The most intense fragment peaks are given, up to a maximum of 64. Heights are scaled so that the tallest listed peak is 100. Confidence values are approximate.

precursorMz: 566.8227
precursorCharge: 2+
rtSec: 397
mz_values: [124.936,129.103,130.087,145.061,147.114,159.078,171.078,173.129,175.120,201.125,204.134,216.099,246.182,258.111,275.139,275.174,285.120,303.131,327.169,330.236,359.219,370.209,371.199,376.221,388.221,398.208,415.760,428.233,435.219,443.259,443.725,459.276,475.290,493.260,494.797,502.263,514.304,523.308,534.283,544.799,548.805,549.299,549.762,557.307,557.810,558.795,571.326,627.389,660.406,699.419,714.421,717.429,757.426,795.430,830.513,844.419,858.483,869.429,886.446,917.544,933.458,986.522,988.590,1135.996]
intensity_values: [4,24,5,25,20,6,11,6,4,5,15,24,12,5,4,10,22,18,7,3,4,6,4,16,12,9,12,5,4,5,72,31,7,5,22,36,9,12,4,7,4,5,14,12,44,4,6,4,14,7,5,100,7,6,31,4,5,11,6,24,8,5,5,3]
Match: SGASLGGKVTAGK - secure
Molecular formula: C47H85N15O17 | Precursor error: +5.3 ppm | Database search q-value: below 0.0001 | Protein's organism: Acididesulfobacillus acetoxydans
Peak labels: 129.10 is y1-H2O | 130.09 is y1-NH3 | 145.06 is b2 | 147.11 is y1 | 159.08 is internal AS | 173.13 is internal SL-CO | 201.13 is internal SL | 204.13 is y2 | 216.10 is b3 | 275.14 is a4 | 275.17 is y3 | 285.12 is b4-H2O | 303.13 is b4 | 359.22 is y8²⁺ | 370.21 is b9-H2O²⁺ | 376.22 is y4 | 398.21 is b5-H2O | 415.76 is y9²⁺ | 459.28 is y10²⁺ | 475.29 is y5 | 494.80 is y11²⁺ | 514.30 is y12-H2O²⁺ | 523.31 is y12²⁺ | 660.41 is y7 | 699.42 is y8-H2O | 717.43 is y8 | 757.43 is b9 | 830.51 is y9 | 917.54 is y10 | 986.52 is b12 | 988.59 is y11

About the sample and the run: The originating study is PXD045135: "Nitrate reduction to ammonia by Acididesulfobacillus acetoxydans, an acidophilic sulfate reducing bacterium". Taxon: Acididesulfobacillus acetoxydans. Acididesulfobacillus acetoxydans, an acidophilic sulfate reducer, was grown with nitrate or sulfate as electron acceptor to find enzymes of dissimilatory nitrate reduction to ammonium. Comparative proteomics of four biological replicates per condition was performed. The sample: strain: DSM 29876; material: cells; medium: anoxic basal medium with glycerol and yeast extract; time: mid-exponential phase; treatment: nitrate as electron acceptor (20 mM nitrate). Enzyme used for proteolysis: trypsin. Fragmentation: HCD; instrument: Orbitrap Exploris 480.